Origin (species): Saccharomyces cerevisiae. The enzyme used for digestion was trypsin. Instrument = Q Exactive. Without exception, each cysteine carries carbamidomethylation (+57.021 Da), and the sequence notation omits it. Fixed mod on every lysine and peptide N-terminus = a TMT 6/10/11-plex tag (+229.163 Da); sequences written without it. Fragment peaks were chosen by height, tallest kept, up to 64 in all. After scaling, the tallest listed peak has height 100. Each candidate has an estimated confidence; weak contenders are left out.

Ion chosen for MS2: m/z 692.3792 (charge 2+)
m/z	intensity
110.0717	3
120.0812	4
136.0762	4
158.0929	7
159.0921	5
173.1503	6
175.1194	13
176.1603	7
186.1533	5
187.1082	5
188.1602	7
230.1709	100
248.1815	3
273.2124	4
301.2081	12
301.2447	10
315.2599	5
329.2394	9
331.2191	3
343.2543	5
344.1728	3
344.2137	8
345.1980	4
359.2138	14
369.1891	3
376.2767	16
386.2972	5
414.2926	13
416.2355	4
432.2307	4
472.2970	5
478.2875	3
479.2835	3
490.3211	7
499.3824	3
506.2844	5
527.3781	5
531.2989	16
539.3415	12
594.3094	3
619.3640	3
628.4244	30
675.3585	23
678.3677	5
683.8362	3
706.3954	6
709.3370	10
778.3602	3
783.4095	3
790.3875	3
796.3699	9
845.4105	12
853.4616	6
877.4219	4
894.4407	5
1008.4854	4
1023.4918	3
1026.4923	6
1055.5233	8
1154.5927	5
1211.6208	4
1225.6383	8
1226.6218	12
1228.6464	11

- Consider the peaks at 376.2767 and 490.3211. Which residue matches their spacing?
  Measured gap 114.0444 versus residue mass 114.0429: a match to asparagine (N).

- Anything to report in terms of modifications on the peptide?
  No, nothing to report.

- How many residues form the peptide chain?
  The peptide is 8 residues long.

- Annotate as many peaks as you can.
  120.0812 -> imm F, 230.1709 -> intact tag, 301.2447 -> a1, 329.2394 -> b1, 376.2767 -> y1, 490.3211 -> y2, 531.2989 -> b3, 619.3640 -> y3, 678.3677 -> b4, 706.3954 -> y4, 853.4616 -> y5, 894.4407 -> b6, 1008.4854 -> b7, 1055.5233 -> y7

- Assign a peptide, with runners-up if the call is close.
  VSDFSENK, firm

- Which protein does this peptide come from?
  Probable ATP-dependent RNA helicase DHR1 (ECM16, Q04217), residues 564 to 571.